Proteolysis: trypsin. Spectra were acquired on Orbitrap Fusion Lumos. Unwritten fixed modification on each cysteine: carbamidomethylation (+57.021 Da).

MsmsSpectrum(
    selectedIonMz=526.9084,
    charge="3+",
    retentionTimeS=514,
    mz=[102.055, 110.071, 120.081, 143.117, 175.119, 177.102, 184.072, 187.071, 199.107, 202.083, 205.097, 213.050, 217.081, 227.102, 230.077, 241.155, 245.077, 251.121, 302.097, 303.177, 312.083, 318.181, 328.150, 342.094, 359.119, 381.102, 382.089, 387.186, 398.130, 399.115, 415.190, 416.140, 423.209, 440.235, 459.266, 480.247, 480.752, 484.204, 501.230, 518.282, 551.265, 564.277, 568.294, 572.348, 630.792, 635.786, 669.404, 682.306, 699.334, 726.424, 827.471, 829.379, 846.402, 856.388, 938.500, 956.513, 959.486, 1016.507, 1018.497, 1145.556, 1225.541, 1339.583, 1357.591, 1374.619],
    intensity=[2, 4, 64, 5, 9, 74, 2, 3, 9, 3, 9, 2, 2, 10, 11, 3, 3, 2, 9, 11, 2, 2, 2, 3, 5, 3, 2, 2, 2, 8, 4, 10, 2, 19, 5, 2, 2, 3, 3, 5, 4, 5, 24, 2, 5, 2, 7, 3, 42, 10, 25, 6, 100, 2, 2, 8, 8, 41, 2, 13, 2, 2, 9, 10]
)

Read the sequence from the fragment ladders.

Neutral mass 1577.703 Da (precursor m/z 526.9084, 3+).

Series: y; read from: C-terminus; start: water plus a proton (19.018):
y1 175.119: +156.101 = R
y2 303.177: +128.058 = Q
y3 440.235: +137.058 = H
y4 568.294: +128.059 = Q
y5 699.334: +131.040 = M
y6 846.402: +147.068 = F
y7 959.486: +113.084 = L/I
y8 1016.507: +57.021 = G
y9 1145.556: +129.049 = E
y11 1374.619: +229.063 = tentatively D + N, order unknown
Whole peptide (MH+) minus the last y ion: 204.09 = tentatively F + G, order unknown

Putting the steps together: (204.09 Da)(229.063 Da)EGLFMQHQR. This is not a full sequence. Each L may be isoleucine.

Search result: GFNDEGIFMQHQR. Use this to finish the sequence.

- GF: calculated 204.090, observed 204.09
- ND: calculated 229.070, observed 229.063
Whole peptide: calculated 1577.705 Da, measured 1577.703.

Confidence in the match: very strong, 99%
Peak assignments:
ion	m/z
E immonium	102.06
H immonium	110.07
F immonium	120.08
y1	175.12
a2	177.10
int(EG)	187.07
int(ND-CO)	202.08
b2	205.10
int(DE-CO)	217.08
int(ND)	230.08
int(DE)	245.08
int(DEG)	302.10
y2	303.18
int(GIF)	318.18
int(NDE)	359.12
y6-NH3^2+	415.19
int(NDEG)	416.14
y3-NH3	423.21
y3	440.24
y7^2+	480.25
y7^2+ M+1	480.75
y4-NH3	551.27
y9-H2O^2+	564.28
y4	568.29
y10^2+	630.79
y5-NH3	682.31
y5	699.33
y6-NH3	829.38
y6	846.40
y7	959.49
y8	1016.51
y9	1145.56
y11-NH3	1357.59
y11	1374.62